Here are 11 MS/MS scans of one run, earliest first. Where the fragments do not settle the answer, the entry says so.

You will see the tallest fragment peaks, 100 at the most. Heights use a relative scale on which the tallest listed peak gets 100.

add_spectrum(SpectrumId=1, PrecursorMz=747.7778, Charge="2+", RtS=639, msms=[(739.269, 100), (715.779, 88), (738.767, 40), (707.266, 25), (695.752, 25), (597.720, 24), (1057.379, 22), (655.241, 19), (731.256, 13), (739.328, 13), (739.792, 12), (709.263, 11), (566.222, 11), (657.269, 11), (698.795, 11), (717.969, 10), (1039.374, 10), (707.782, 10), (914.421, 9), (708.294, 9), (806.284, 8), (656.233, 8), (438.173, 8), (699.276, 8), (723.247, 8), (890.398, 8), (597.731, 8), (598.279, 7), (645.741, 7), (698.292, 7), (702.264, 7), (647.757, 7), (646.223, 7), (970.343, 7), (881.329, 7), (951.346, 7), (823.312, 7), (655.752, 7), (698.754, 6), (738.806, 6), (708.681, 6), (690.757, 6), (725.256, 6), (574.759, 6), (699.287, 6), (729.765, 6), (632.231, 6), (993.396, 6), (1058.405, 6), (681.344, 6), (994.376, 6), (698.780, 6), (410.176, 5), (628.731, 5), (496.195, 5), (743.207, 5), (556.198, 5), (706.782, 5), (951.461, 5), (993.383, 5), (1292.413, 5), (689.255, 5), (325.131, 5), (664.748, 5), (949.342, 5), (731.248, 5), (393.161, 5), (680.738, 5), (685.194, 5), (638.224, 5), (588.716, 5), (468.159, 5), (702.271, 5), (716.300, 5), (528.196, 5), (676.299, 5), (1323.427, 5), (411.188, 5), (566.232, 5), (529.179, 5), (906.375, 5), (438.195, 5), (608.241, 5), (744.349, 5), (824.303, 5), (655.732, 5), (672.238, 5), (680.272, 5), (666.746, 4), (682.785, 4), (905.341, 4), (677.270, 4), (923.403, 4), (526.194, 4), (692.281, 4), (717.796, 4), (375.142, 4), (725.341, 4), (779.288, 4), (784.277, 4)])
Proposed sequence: NADHSM[Oxidation]NYQY[Phospho]R (confidence 95%)
Modifications: oxidation on M6 and phosphorylation on Y10 | Order not shown by the fragments: Q9-R11
Matched peaks:
* 410.176 = a4
* 438.173 = b4
* 528.196 = y3-H2O
* 529.179 = y3-NH3
* 588.716 = y8-H2O 2+
* 597.720 = y8 2+
* 608.241 = b6-CH4SO
* 646.223 = y9-H2O 2+
* 655.241 = y9 2+
* 672.238 = b6
* 690.757 = y10 2+
* 698.795 = parent-H3PO4 2+
* 709.263 = y4
* 715.779 = parent-CH4SO 2+
* 738.767 = parent-H2O 2+
* 739.269 = parent-NH3 2+
* 806.284 = y5-NH3
* 823.312 = y5
* 949.342 = b8
* 970.343 = y6
* 993.383 = y7-CH4SO
* 1039.374 = y7-H2O
* 1057.379 = y7

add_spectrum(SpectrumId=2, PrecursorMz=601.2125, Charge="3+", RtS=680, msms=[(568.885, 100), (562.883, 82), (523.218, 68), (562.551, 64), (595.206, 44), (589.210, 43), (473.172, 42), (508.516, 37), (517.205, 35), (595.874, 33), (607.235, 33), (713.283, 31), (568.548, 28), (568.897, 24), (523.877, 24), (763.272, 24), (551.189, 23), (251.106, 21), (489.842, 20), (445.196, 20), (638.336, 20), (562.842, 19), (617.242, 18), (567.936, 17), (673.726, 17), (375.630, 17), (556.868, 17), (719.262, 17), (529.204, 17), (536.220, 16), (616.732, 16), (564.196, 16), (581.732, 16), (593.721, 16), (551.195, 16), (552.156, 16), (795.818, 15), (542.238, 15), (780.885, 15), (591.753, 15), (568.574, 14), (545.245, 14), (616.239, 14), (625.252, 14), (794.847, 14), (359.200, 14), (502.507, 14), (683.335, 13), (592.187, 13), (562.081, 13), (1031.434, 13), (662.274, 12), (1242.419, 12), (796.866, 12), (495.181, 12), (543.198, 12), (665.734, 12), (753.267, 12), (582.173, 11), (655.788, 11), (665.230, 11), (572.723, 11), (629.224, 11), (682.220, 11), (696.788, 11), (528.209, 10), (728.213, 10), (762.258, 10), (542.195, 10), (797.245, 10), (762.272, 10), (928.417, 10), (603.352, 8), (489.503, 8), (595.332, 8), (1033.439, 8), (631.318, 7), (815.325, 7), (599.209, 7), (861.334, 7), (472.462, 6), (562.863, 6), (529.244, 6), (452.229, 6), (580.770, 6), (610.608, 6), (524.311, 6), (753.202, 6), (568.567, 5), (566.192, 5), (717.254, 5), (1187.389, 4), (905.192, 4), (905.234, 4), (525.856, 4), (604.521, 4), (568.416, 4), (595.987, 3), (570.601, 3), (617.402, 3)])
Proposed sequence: DYGHSSS[Phospho]RDDY[Phospho]PSR (confidence 60%); DYGHS[Phospho]SSRDDY[Phospho]PSR (confidence 15%); DYGHSS[Phospho]SRDDY[Phospho]PSR (confidence 10%)
The site of the modification is ambiguous.
Matched peaks, taking the likeliest candidate:
* 251.106 = a2
* 359.200 = y3
* 473.172 = b4
* 508.516 = y12 3+
* 529.204 = y8-H3PO4 2+
* 542.195 = b5-H2O
* 543.198 = b9 2+
* 568.548 = parent-H3PO4 3+
* 572.723 = y9-H3PO4 2+
* 592.187 = b10-NH3 2+
* 595.206 = parent-H2O 3+
* 616.239 = y10-H3PO4 2+
* 629.224 = b6-H2O
* 665.230 = y10 2+
* 665.734 = y10 2+ isotope
* 713.283 = y12-H3PO4 2+
* 717.254 = y5
* 753.267 = y12-H2O 2+
* 762.272 = y12 2+
* 1242.419 = y9

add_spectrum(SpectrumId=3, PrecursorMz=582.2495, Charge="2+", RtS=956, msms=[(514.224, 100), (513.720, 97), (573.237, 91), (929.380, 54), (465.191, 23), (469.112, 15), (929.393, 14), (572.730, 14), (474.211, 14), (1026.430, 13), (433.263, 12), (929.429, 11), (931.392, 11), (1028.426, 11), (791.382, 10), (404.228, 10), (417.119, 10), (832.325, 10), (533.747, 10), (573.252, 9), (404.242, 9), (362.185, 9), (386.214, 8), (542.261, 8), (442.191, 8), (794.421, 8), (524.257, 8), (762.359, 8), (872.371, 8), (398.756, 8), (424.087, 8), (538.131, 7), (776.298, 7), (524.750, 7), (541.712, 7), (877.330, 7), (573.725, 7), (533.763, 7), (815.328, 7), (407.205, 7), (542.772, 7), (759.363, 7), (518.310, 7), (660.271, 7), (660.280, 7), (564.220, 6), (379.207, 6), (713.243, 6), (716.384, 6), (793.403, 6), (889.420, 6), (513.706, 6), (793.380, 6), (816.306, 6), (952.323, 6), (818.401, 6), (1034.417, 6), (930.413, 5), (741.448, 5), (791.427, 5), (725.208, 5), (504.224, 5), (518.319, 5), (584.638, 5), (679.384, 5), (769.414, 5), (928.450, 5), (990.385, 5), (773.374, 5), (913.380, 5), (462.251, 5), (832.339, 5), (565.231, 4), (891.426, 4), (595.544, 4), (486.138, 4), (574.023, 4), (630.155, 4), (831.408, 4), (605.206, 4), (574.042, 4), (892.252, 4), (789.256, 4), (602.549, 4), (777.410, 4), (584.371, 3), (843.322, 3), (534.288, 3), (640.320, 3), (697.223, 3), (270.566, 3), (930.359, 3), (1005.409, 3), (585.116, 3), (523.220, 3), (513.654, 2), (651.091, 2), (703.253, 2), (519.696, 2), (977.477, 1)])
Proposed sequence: HPPGDEIY[Phospho]R (confidence 95%)
Modifications: phosphorylation on Y8 | Order not shown by the fragments: G4-D5, E6-R9
Matched peaks:
* 465.191 = y7 2+
* 504.224 = b5
* 513.720 = y8 2+
* 514.224 = y8 2+ isotope
* 573.237 = parent-H2O 2+
* 660.271 = y4
* 832.325 = y6
* 929.380 = y7
* 1026.430 = y8

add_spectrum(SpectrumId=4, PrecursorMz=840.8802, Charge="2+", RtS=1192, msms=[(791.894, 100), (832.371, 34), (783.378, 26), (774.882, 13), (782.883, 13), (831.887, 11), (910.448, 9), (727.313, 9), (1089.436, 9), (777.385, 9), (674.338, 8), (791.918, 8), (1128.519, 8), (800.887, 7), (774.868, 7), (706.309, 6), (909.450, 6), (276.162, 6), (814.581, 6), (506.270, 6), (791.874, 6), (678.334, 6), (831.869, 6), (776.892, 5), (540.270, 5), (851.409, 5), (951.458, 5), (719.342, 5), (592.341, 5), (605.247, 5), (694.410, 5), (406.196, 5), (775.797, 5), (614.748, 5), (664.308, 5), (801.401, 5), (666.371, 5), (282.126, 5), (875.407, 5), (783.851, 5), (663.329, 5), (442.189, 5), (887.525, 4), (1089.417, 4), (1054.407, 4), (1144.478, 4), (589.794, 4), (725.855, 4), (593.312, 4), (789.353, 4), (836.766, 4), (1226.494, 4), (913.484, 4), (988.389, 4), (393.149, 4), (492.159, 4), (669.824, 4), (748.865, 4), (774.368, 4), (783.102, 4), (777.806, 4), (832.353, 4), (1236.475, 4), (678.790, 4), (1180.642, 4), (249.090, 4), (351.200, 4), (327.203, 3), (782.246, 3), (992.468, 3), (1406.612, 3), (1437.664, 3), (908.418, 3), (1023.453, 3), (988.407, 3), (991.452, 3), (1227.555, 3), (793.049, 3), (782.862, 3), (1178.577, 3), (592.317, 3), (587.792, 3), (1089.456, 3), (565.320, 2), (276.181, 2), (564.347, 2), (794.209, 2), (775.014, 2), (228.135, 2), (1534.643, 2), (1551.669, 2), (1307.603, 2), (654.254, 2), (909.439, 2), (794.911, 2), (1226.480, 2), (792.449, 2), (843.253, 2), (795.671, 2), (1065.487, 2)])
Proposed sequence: NIVQHTTDSS[Phospho]LEEK (confidence 50%); NIVQHTTDS[Phospho]SLEEK (confidence 50%)
The site of the modification is ambiguous.
Matched peaks, taking the likeliest candidate:
* 228.135 = b2
* 327.203 = b3
* 589.794 = b11-H3PO4 2+
* 592.317 = b5
* 674.338 = y6-H3PO4
* 727.313 = y12 2+
* 777.385 = b7-NH3
* 783.851 = y13 2+
* 791.894 = parent-H3PO4 2+
* 831.869 = parent-H2O 2+
* 832.371 = parent-NH3 2+
* 909.439 = b8
* 988.389 = y8
* 991.452 = y9-H3PO4
* 1065.487 = b10-H3PO4
* 1089.436 = y9
* 1128.519 = y10-H3PO4
* 1178.577 = b11-H3PO4
* 1226.494 = y10
* 1534.643 = b13

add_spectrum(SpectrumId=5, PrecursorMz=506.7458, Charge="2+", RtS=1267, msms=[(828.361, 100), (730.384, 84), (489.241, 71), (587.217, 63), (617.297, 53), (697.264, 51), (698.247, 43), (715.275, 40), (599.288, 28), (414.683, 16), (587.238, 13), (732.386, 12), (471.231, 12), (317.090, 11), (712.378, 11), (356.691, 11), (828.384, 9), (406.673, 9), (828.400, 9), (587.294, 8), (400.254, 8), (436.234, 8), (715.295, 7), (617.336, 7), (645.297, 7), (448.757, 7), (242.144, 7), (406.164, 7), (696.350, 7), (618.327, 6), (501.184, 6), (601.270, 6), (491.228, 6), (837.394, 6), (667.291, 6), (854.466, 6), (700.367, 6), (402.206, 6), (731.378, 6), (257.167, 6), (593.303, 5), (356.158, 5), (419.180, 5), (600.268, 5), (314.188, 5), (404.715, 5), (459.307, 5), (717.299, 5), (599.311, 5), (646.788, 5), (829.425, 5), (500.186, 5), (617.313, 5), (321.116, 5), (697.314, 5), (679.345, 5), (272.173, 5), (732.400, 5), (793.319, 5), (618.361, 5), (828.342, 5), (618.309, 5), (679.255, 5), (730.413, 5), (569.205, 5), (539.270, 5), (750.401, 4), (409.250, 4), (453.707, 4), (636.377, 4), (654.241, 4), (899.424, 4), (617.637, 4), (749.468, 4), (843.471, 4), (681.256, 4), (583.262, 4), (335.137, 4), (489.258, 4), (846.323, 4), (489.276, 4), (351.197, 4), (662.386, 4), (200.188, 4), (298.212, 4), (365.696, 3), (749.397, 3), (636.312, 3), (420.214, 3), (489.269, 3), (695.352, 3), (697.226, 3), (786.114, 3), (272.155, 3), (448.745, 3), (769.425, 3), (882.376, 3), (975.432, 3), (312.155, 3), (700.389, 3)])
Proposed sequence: ALLQSSAS[Phospho]R (confidence 65%); ALLQSS[Phospho]ASR (confidence 30%)
The site of the modification is ambiguous.
Matched peaks, taking the likeliest candidate:
* 298.212 = b3
* 365.696 = y7-H3PO4 2+
* 402.206 = y4-H3PO4
* 414.683 = y7 2+
* 489.241 = y5-H3PO4
* 500.186 = y4
* 569.205 = y5-H2O
* 587.217 = y5
* 617.297 = y6-H3PO4
* 697.264 = y6-H2O
* 698.247 = y6-NH3
* 715.275 = y6
* 730.384 = y7-H3PO4
* 828.361 = y7
* 843.471 = y8-H3PO4

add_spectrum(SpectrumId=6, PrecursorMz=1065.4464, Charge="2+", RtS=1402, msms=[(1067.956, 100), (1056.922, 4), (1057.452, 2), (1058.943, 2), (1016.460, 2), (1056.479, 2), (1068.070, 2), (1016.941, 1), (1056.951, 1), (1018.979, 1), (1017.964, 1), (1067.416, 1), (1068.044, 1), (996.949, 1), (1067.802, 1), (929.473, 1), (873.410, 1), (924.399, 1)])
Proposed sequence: DGSKSEDELDQAST[Phospho]PTDVR (confidence 20%); DGSKSEDELDQAS[Phospho]TPTDVR (confidence 15%); DGSKS[Phospho]EDELDQASTPTDVR (confidence 10%); DGS[Phospho]KSEDELDQASTPTDVR (confidence 5%)
The site of the modification is ambiguous.
Matched peaks, taking the likeliest candidate:
* 1016.460 = parent-H3PO4 2+
* 1056.922 = parent-NH3 2+

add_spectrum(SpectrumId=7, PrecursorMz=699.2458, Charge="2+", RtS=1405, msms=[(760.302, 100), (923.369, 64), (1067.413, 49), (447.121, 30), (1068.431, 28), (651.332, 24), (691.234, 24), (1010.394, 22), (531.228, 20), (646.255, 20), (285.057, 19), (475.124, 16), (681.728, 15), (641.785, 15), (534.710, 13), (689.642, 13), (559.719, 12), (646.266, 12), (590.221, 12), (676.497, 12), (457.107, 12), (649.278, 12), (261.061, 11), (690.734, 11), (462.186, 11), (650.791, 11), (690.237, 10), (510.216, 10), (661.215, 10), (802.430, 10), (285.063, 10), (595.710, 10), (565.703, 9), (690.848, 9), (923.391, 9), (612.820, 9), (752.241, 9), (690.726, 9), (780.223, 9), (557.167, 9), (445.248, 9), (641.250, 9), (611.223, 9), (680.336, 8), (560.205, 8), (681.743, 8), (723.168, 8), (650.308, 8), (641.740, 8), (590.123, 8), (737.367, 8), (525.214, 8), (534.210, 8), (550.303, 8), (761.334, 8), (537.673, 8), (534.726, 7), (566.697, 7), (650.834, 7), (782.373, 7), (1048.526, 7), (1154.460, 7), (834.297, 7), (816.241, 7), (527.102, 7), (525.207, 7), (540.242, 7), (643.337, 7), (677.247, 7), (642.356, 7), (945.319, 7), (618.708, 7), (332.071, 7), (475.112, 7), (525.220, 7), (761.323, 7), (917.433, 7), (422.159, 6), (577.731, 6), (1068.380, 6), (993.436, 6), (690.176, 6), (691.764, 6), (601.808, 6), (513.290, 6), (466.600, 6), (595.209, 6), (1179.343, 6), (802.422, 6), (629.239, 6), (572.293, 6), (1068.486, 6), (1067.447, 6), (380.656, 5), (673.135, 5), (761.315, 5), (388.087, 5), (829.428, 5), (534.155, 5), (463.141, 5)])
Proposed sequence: Y[Phospho]SGSYNDY[Phospho]LR (confidence 99%)
Modifications: phosphorylation on Y1 and phosphorylation on Y8 | Order not shown by the fragments: Y8-R10
Matched peaks:
* 380.656 = y5 2+
* 388.087 = b3
* 457.107 = b4-H2O
* 462.186 = y6 2+
* 475.124 = b4
* 525.207 = y8-H2O 2+
* 531.228 = y3
* 534.210 = y8 2+
* 577.731 = y9 2+
* 629.239 = y4-NH3
* 646.255 = y4
* 690.237 = parent-H2O 2+
* 690.734 = parent-NH3 2+
* 752.241 = b6
* 760.302 = y5
* 923.369 = y6
* 1010.394 = y7
* 1067.413 = y8
* 1154.460 = y9

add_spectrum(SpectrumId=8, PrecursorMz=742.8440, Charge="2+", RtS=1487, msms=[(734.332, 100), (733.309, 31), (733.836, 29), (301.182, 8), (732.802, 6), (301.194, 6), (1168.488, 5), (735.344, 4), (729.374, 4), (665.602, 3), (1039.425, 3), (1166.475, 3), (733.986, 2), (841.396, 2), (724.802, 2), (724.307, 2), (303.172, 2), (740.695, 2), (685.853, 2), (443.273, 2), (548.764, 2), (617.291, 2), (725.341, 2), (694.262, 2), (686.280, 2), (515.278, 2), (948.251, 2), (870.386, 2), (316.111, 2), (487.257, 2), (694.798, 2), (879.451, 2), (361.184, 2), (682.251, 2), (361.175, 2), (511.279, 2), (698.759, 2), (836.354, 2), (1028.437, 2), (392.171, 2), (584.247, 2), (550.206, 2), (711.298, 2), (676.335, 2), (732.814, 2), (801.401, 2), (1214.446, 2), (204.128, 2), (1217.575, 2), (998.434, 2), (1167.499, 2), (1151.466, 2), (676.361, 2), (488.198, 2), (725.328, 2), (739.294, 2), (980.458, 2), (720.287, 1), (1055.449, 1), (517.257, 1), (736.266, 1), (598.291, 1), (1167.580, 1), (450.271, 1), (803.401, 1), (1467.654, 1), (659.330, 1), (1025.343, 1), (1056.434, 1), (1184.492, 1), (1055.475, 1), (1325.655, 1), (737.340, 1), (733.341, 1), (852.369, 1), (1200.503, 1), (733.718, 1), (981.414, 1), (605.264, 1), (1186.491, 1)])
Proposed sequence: QRDY[Phospho]ILEGEPGK (confidence 90%)
Modifications: phosphorylation on Y4 | Order not shown by the fragments: Q1-R2, D3-I5, L6-E7, P10-K12
Matched peaks:
* 301.182 = y3
* 316.111 = internal EGE
* 487.257 = y5
* 584.247 = b9-NH3 2+
* 598.291 = y6-H2O
* 729.374 = y7
* 733.836 = parent-H2O 2+
* 734.332 = parent-NH3 2+
* 739.294 = b5-NH3
* 852.369 = b6-NH3
* 981.414 = b7-NH3
* 998.434 = b7
* 1055.449 = b8
* 1166.475 = b9-H2O
* 1184.492 = b9
* 1200.503 = y10

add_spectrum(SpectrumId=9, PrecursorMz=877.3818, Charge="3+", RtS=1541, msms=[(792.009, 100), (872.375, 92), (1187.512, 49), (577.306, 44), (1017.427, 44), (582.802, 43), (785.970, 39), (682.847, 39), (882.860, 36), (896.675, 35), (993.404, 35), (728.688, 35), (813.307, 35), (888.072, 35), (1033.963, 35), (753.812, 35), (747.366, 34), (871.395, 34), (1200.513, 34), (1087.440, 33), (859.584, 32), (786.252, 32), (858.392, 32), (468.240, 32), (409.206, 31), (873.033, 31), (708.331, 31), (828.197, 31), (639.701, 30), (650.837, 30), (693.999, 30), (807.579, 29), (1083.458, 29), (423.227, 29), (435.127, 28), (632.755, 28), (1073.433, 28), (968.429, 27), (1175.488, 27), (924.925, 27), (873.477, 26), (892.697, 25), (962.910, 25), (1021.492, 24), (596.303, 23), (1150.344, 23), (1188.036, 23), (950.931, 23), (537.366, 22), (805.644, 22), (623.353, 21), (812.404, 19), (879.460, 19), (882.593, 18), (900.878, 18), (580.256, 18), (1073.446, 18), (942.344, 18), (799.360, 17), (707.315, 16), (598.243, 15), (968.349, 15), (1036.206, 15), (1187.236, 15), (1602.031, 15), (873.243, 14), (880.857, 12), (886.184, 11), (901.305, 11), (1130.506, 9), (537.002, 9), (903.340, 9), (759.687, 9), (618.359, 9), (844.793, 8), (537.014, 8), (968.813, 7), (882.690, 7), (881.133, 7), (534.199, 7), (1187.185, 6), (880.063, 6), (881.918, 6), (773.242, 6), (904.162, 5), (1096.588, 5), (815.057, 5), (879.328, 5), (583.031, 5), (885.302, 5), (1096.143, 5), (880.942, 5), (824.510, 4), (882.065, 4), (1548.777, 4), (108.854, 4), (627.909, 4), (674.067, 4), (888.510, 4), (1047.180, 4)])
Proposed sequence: QEPIES[Phospho]DEEEAEPPREVEPGQR (confidence 90%)
Modifications: phosphorylation on S6 | Order not shown by the fragments: Q1-I4, S6-D7, A11-E12, P13-E18, P19-R22
Matched peaks:
* 468.240 = b4
* 580.256 = b5-NH3
* 582.802 = y10 2+
* 682.847 = y12 2+
* 747.366 = y13 2+
* 879.328 = b7
* 924.925 = y16-H2O 2+
* 968.429 = y17-H3PO4 2+
* 1017.427 = y17 2+
* 1073.433 = y18-NH3 2+
* 1087.440 = b18 2+

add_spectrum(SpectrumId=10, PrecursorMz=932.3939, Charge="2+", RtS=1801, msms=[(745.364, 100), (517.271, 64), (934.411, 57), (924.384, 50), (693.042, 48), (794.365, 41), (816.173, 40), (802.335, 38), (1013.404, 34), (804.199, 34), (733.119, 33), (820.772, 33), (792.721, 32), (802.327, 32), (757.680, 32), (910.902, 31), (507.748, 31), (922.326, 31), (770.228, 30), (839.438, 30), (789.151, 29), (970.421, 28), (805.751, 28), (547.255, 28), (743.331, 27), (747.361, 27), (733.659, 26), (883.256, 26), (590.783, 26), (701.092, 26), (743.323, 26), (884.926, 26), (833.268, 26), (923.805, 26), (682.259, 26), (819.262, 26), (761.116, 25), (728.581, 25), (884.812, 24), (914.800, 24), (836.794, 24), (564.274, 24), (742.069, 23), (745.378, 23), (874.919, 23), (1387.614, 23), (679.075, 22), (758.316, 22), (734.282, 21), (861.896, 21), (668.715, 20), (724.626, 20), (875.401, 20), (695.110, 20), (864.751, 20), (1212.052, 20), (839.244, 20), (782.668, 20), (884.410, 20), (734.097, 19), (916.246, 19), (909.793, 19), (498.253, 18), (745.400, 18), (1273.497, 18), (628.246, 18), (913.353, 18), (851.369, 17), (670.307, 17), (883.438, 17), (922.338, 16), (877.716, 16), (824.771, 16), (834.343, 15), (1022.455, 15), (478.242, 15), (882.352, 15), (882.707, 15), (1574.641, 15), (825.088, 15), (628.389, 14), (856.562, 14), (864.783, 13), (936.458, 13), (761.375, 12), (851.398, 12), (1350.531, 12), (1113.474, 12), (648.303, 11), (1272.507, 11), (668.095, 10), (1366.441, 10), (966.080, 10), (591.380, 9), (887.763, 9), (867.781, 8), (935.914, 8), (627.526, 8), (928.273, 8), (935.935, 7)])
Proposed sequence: YVSQNC[Carbamidomethyl]VTS[Phospho]PMNIDR (confidence 90%); YVSQNC[Carbamidomethyl]VT[Phospho]SPMNIDR (confidence 10%)
The site of the modification is ambiguous.
Modifications: carbamidomethylation on C6 and phosphorylation on S9 | Order not shown by the fragments: Y1-N5, C6-V7, T8-S9, P10-M11, N12-I13, D14-R15
Matched peaks, taking the likeliest candidate:
* 507.748 = y9-H3PO4 2+
* 517.271 = y4
* 628.246 = y10-NH3 2+
* 745.364 = y6
* 834.343 = b7-NH3
* 851.369 = b7
* 934.411 = b8-H2O
* 1013.404 = y8
* 1272.507 = y10
* 1574.641 = b13

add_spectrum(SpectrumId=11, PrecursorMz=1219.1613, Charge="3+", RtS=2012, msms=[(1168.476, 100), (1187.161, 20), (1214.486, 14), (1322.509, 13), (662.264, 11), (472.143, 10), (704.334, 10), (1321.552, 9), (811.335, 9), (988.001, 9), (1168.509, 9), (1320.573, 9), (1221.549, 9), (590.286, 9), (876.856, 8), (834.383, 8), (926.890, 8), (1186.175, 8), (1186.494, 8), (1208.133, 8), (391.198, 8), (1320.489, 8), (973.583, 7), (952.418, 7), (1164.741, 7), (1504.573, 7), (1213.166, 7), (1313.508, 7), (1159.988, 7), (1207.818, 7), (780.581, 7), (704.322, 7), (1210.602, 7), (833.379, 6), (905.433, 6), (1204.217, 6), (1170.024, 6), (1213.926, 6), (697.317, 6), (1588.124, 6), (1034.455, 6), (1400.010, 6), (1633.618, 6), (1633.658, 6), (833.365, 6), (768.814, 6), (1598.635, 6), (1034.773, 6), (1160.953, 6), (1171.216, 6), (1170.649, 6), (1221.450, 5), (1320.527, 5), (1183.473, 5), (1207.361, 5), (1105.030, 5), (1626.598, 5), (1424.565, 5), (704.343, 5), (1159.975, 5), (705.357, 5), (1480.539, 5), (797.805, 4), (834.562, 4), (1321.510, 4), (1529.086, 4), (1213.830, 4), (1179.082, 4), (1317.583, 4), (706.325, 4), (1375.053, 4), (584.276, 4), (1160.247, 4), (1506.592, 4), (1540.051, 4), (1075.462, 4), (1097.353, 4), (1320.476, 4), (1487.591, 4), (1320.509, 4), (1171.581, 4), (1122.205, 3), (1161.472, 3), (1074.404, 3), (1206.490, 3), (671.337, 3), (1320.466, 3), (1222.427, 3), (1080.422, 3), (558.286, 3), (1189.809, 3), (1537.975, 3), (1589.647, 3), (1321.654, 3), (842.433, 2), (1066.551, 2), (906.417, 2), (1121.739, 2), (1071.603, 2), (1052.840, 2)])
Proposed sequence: QEPEVNGGS[Phospho]GDAVPSGNEVSENMEEEAENQAESR (confidence 90%)
Modifications: phosphorylation on S9 | Order not shown by the fragments: Q1-N6, G7-A12, P14-S15, G16-V19, S20-E21, N22-A27, Q30-A31, E32-R34
Matched peaks:
* 391.198 = y3
* 590.286 = y5
* 697.317 = b6
* 704.334 = y6
* 768.814 = y13 2+
* 833.379 = y7
* 876.856 = y15 2+
* 1159.975 = y21-NH3 2+
* 1168.476 = y21 2+
* 1186.494 = parent-H3PO4 3+
* 1213.166 = parent-H2O 3+
* 1221.450 = b12
* 1320.509 = b13
* 1321.510 = b13 isotope
* 1487.591 = b15-NH3
* 1504.573 = b15

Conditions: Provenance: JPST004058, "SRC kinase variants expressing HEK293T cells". Source organism: Homo sapiens. Sample conditions: strain: HEK293T; material: cell lysate; extract: TiO2 phosphopeptide enrichment. Protease used: trypsin.